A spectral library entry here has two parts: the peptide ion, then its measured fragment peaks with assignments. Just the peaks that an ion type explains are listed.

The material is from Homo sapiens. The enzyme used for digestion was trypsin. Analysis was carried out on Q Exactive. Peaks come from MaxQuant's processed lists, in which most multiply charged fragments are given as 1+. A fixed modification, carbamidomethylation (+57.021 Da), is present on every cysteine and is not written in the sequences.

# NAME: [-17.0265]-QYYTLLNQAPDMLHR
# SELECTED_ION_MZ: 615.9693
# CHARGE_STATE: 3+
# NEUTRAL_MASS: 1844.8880
185.092 | 1 = PD-CO internal
187.144 | 25 = TL-CO internal
199.181 | 6 = LL-CO internal
213.087 | 6 = PD internal
215.139 | 9 = TL internal
227.175 | 5 = LL internal
228.134 | 6 = LN internal
237.123 | 5 = YT-CO internal
243.109 | 13 = NQ internal
247.107 | 21 = a2
265.118 | 9 = YT internal
295.152 | 3 = y2-NH3
312.178 | 4 = y2
314.145 | 3 = NQA internal
344.127 | 2 = PDM internal
356.193 | 6 = LNQ internal
410.169 | 1 = a3
425.264 | 4 = y3
438.168 | 5 = b3
475.234 | 1 = y8-H2O 2+
475.736 | 2 = y8-NH3 2+
521.203 | 25 = b4-H2O
539.212 | 13 = b4
556.303 | 34 = y4
594.269 | 3 = PDMLH internal
634.290 | 6 = b5-H2O
654.304 | 3 = y5-NH3
671.327 | 12 = y5
751.359 | 4 = y6-NH3
768.382 | 100 = y6
839.420 | 33 = y7
950.453 | 4 = y8-NH3
967.476 | 12 = y8
1081.521 | 10 = y9
ID confidence: almost certain

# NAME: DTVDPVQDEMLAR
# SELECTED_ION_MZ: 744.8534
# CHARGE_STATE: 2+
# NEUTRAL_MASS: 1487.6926
185.093 | 2 = DP-CO internal
189.087 | 13 = a2
197.129 | 3 = PV internal
199.072 | 9 = b2-H2O
201.123 | 2 = TV internal
213.087 | 2 = DP internal
215.103 | 1 = VD internal
217.082 | 14 = b2
228.135 | 1 = VQ internal
229.130 | 1 = y2-NH3
246.156 | 3 = y2
298.140 | 10 = b3-H2O
312.155 | 3 = VDP internal
316.149 | 2 = b3
325.187 | 4 = PVQ internal
359.241 | 3 = y3
373.137 | 2 = QDE internal
376.117 | 2 = DEM internal
413.164 | 2 = b4-H2O
431.177 | 2 = b4
440.215 | 4 = DPVQ internal
490.281 | 9 = y4
521.257 | 1 = y9-NH3 2+
569.257 | 3 = PVQDE internal
601.311 | 3 = y5-H2O
619.324 | 22 = y5
734.352 | 17 = y6
844.397 | 6 = y7-H2O
845.386 | 9 = y7-NH3
862.410 | 34 = y7
961.479 | 14 = y8
1040.520 | 2 = y9-H2O
1041.507 | 5 = y9-NH3
1058.531 | 100 = y9
1155.544 | 2 = y10-H2O
1173.561 | 20 = y10
1272.624 | 2 = y11
ID confidence: almost certain

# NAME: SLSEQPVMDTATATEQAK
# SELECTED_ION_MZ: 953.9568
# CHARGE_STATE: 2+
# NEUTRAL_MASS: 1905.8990
183.113 | 3 = b2-H2O
189.087 | 17 = SE-CO internal
197.128 | 13 = PV internal
199.071 | 9 = SE-H2O internal
201.123 | 36 = b2
217.082 | 41 = SE internal
218.149 | 3 = y2
240.098 | 8 = EQ-H2O internal
247.074 | 2 = MD internal
258.108 | 12 = EQ internal
260.159 | 2 = a3
270.144 | 19 = b3-H2O
288.156 | 15 = b3
327.129 | 3 = SEQ-H2O internal
328.167 | 2 = PVM internal
329.181 | 3 = y3-NH3
345.139 | 21 = SEQ internal
346.208 | 8 = y3
399.188 | 15 = b4-H2O
417.195 | 4 = b4
430.193 | 2 = ATEQ internal
443.197 | 20 = PVMD internal
475.253 | 11 = y4
527.245 | 6 = b5-H2O
544.247 | 6 = PVMDT internal
576.299 | 19 = y5
615.279 | 3 = PVMDTA internal
647.335 | 18 = y6
737.356 | 3 = y14-NH3 2+
748.388 | 19 = y7
819.417 | 8 = y8
920.467 | 21 = y9
1035.500 | 27 = y10
1166.542 | 37 = y11
1345.646 | 7 = y13-NH3
1362.652 | 100 = y13
ID confidence: almost certain